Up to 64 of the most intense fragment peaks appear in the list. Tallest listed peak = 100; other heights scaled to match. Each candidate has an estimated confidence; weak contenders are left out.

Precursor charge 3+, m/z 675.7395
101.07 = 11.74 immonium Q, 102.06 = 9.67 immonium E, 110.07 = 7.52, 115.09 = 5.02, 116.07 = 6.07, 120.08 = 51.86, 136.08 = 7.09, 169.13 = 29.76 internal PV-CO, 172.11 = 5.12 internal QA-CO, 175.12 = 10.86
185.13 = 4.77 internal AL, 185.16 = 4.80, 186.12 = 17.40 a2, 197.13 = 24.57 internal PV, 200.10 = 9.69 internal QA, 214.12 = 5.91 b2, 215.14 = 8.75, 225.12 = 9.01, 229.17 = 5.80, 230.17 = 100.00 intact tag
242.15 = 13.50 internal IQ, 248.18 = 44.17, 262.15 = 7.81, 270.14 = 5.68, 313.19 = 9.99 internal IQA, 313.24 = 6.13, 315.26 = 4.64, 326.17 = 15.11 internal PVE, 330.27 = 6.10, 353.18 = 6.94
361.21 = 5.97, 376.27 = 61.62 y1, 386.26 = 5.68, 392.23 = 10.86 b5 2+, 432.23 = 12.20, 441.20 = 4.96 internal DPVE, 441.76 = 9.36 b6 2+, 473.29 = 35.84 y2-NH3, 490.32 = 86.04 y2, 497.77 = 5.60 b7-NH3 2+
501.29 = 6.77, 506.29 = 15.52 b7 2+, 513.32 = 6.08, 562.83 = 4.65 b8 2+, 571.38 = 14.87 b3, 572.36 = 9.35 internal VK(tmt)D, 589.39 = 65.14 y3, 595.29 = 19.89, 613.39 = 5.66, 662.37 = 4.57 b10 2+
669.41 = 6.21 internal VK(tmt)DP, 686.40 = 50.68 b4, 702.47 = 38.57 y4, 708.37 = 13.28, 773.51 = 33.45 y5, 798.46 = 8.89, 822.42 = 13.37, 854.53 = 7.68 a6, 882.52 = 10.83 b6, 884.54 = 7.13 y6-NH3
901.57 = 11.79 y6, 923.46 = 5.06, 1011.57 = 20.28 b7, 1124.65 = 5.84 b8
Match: NVK(tmt)DPVEIQALVNK(tmt) (secure, 99%)
Calculated mass: 2024.2036 Da | Precursor mass error: -3.4 ppm | Backbone bonds with an ion: 12 of 13 | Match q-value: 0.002 | Protein match: LYR motif-containing protein 4 (Lyrm4, Q8K215) | Residues: 45-58 | Taxon: Mus musculus | Neutral mass: 2024.197 Da

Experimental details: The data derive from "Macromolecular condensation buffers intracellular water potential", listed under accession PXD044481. The biological material was derived from Mus musculus. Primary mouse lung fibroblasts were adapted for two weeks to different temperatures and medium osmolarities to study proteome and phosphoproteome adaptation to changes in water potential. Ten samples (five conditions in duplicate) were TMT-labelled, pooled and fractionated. Experimental condition: material: primary lung fibroblasts; tmt channels: control, hypoosmotic, hyperosmotic, low temperature, high temperature (duplicates) mixed in one run. The enzyme used for digestion was trypsin. Which instrument and fragmentation? Q Exactive and HCD.